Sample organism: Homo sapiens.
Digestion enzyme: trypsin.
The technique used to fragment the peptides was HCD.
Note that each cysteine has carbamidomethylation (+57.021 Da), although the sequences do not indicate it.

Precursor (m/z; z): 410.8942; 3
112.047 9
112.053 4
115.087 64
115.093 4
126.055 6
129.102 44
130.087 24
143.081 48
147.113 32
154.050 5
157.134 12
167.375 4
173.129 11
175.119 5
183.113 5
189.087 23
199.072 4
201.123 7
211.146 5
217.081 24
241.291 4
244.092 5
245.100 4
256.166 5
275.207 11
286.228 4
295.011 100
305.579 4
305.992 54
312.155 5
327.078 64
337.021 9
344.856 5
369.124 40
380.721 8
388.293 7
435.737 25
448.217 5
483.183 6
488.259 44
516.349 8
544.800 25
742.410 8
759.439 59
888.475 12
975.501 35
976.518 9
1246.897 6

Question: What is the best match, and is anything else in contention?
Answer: AALSENEQLKK, firm, 99%

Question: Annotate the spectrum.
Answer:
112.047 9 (?)
112.053 4 (?)
115.087 64 (a2)
115.093 4 (?)
126.055 6 (?)
129.102 44 (y1-18)
130.087 24 (y1-17)
143.081 48 (b2)
147.113 32 (y1)
154.050 5 (?)
157.134 12 (?)
167.375 4 (?)
173.129 11 (internal-LS-28)
175.119 5 (?)
183.113 5 (internal-LS-18)
189.087 23 (internal-SE-28)
199.072 4 (internal-SE-18)
201.123 7 (internal-LS)
211.146 5 (?)
217.081 24 (internal-SE)
241.291 4 (?)
244.092 5 (internal-EN)
245.100 4 (?)
256.166 5 (b3)
275.207 11 (y2)
286.228 4 (?)
295.011 100 (?)
305.579 4 (?)
305.992 54 (?)
312.155 5 (?)
327.078 64 (?)
337.021 9 (?)
344.856 5 (?)
369.124 40 (?)
380.721 8 (?)
388.293 7 (y3)
435.737 25 (y7-18^2+)
448.217 5 (?)
483.183 6 (?)
488.259 44 (y8^2+)
516.349 8 (y4)
544.800 25 (y9^2+)
742.410 8 (y6-17)
759.439 59 (y6)
888.475 12 (y7)
975.501 35 (y8)
976.518 9 (?)
1246.897 6 (?)